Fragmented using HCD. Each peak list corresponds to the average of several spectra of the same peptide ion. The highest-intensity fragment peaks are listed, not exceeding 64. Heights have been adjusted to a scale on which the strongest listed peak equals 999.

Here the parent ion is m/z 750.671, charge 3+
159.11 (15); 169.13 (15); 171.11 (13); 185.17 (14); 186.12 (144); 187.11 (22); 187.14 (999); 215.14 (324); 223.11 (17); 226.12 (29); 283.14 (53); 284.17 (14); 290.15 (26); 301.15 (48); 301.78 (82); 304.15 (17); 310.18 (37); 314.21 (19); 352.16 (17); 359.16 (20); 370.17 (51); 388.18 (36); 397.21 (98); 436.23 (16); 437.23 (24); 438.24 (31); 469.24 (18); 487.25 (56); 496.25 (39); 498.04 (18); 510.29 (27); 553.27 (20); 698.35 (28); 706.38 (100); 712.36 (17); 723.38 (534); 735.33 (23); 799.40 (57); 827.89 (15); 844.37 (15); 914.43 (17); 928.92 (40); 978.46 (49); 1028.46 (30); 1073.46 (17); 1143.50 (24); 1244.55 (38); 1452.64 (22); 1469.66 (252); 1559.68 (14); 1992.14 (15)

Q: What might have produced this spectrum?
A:
* TIVS[Phospho]DGKPQTDNDTGMISYK (confidence 90%)
* T[Phospho]IVSDGKPQTDNDTGMISYK (confidence 10%)

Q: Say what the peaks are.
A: 310.18 (y2), 397.21 (y3), 510.29 (y4), 698.35 (y6), 799.40 (y7), 914.43 (y8), 1028.46 (y9), 1143.50 (y10), 1244.55 (y11), 1469.66 (y13), 735.33 (y13(2+)), 827.89 (y15(2+)), 215.14 (b2), 314.21 (b3), 1452.64 (y13-NH3), 187.14 (a2), 186.12 (int GK), 226.12 (int PQ), 301.15 (int DGK)

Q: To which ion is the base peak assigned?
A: The ion at m/z 187.14 is a2, corresponding to the first 2 residues (TI), charge 1+, minus CO.